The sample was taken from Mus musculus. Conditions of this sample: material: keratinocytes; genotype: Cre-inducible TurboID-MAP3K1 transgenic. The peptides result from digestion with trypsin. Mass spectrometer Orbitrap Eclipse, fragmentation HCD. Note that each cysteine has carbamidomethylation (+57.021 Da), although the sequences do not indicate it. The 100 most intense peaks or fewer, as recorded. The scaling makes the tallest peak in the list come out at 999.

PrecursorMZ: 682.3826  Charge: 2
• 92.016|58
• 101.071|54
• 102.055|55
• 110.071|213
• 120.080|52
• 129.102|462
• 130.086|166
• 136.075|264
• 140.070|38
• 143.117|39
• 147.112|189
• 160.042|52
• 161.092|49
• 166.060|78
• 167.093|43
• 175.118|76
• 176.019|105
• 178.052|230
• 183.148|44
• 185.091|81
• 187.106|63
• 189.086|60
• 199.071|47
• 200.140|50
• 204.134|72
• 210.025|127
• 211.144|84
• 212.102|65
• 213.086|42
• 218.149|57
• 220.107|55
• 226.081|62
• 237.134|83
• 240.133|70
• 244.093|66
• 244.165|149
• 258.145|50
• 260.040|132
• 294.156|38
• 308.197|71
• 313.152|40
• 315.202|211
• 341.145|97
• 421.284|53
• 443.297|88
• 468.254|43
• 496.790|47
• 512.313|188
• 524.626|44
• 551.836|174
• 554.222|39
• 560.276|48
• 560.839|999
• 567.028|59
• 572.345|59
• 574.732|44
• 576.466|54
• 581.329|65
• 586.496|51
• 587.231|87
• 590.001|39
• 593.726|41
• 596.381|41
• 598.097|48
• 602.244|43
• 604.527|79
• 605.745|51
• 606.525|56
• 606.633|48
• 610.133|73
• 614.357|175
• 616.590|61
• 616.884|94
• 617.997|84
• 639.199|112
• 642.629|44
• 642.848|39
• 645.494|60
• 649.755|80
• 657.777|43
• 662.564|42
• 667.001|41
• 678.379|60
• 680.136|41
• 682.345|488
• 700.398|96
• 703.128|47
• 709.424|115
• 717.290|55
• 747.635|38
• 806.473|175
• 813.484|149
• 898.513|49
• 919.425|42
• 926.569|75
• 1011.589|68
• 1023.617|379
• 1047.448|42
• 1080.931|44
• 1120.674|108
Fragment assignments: 101.071 -> Q immonium, 102.055 -> a1, 129.102 -> y1-18, 130.086 -> y1-17, 147.112 -> y1, 200.140 -> y2-18, 218.149 -> y2, 226.081 -> b2-18, 244.093 -> b2, 308.197 -> internal-PPL, 313.152 -> a3, 315.202 -> y3, 341.145 -> b3, 421.284 -> internal-PPLI, 443.297 -> y4, 512.313 -> y9^2, 551.836 -> y10-18^2, 560.839 -> y10^2, 572.345 -> y5, 581.329 -> internal-PLIQE, 678.379 -> internal-PPLIQE, 700.398 -> y6, 709.424 -> internal-PLIQEK, 813.484 -> y7, 926.569 -> y8, 1023.617 -> y9, 1120.674 -> y10
Possible peptides: {"[Formyl]-TNPPLIQEKPAK": "good"}
PTMs: formylation on the N-terminus; Precursor error: -0.1 ppm; Share of listed intensity explained: 43%; Bond coverage: 10 of 11; Observed mass: 1362.751 Da; Order not shown by the fragments: T1-N2